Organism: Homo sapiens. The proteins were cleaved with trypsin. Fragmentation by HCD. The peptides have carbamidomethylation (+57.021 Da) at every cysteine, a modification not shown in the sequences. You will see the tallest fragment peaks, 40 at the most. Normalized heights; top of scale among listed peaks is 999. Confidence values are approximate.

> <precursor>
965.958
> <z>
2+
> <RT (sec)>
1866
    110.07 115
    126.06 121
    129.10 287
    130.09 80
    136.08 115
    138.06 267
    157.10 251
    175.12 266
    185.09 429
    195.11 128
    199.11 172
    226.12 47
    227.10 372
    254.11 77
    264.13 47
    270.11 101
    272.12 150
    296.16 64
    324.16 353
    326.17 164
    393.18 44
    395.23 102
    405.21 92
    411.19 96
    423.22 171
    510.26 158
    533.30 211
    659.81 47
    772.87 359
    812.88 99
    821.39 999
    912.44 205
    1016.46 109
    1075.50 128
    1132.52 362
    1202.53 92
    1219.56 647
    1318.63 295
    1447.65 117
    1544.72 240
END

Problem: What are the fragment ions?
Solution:
| m/z | ion |
|---|---|
| 136.08 | Imm-Y |
| 175.12 | y1 |
| 185.09 | b2-18 |
| 195.11 | int(PP) |
| 199.11 | int(PE-28) |
| 227.10 | int(PE) |
| 272.12 | b3-18 |
| 324.16 | int(PPE) |
| 326.17 | int(PEV) |
| 405.21 | y3 |
| 411.19 | int(SPPE) |
| 423.22 | int(PPEV) |
| 510.26 | int(PPEVS) |
| 533.30 | y4 |
| 659.81 | y11^2 |
| 772.87 | y13^2 |
| 812.88 | y14-17^2 |
| 821.39 | y14^2 |
| 912.44 | y7 |
| 1075.50 | y8 |
| 1132.52 | y9 |
| 1202.53 | y10-17 |
| 1219.56 | y10 |
| 1318.63 | y11 |
| 1447.65 | y12 |
| 1544.72 | y13 |

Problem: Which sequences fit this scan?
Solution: TTSPPEVSGYSYEKTER
Conf.: confident